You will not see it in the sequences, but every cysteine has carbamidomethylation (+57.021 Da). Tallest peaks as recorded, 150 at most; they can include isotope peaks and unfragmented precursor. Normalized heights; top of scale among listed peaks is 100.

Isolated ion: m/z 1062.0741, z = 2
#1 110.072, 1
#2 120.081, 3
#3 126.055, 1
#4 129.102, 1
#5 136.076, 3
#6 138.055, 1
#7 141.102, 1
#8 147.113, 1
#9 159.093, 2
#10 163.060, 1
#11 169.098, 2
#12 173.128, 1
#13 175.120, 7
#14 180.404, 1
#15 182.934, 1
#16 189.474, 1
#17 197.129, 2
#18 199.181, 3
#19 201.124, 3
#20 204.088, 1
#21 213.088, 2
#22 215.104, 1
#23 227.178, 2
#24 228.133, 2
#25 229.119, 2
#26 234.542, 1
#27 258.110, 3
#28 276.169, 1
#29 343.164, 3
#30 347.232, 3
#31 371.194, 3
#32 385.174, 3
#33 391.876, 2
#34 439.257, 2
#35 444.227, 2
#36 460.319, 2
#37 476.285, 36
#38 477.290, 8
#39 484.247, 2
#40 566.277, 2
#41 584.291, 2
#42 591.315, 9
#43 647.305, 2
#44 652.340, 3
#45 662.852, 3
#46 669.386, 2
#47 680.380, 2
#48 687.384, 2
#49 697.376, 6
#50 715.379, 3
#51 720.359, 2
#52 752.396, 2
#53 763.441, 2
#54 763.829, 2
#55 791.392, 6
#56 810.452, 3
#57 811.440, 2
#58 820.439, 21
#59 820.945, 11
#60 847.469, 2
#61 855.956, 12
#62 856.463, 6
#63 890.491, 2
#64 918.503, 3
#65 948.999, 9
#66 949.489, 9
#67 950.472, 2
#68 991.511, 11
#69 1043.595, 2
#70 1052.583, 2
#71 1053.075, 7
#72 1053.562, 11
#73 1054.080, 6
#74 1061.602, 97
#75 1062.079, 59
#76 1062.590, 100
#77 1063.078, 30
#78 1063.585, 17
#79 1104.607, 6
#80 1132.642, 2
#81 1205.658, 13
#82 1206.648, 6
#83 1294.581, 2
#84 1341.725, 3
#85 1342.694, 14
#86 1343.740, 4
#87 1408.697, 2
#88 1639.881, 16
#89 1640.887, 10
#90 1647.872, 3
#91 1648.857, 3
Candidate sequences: {"LLGEAPSLHTLSLAEN[Deamidated]SLTR": "firm"}
PTMs: deamidation on N16; Intensity explained: 61%; Bond coverage: 13 of 19; Source protein: Transforming growth factor beta activator LRRC32 (LRRC32, Q14392); Position in protein: 144-163; Observed mass: 2122.134 Da; Order not shown by the fragments: G3-E4, P6-L8, S12-L13, S17-L18
Fragment assignments:
110.072	imm(H)
141.102	int. AP-CO
169.098	int. AP
173.128	int. SL-CO
175.120	y(1)
199.181	a(2)
201.124	int. SL
227.178	b(2)
258.110	int. GEA
276.169	y(2)
371.194	int. LGEA
385.174	int. EAPS
476.285	y(4)
477.290	y(4) M+1
591.315	y(5)
662.852	y(12)-H2O++
720.359	y(6)
763.441	b(8)-H2O
791.392	y(7)
811.440	y(15)-H2O++
820.439	y(15)++
820.945	y(15)++ M+1
855.956	y(16)++
856.463	y(16)++ M+1
918.503	b(9)
948.999	y(18)++
991.511	y(9)
1053.075	parent-H2O++
1053.562	parent-NH3++
1062.079	parent++
1062.590	parent++ M+1
1104.607	y(10)
1132.642	b(11)
1205.658	y(11)
1342.694	y(12)
1639.881	y(15)
1640.887	y(15) M+1
1647.872	b(16)

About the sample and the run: Source species: Homo sapiens. Digested with trypsin. Spectra were acquired by HCD fragmentation.